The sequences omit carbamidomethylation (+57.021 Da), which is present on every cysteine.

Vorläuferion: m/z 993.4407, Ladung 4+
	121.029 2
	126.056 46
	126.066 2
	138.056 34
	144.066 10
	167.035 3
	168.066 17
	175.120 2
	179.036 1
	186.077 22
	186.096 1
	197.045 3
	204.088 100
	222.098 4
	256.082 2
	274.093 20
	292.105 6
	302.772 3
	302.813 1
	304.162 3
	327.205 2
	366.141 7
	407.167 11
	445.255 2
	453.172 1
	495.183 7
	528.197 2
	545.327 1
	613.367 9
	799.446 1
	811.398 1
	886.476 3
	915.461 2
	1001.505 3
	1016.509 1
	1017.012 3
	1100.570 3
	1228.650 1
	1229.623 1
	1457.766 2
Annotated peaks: none
Top hit: none found
Measured neutral mass: 3969.734 Da

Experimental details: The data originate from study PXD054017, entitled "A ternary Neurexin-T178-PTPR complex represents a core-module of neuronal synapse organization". Species in the dataset: Mus musculus and Rattus norvegicus. Proteolysis was carried out with trypsin. The fragments were produced by HCD.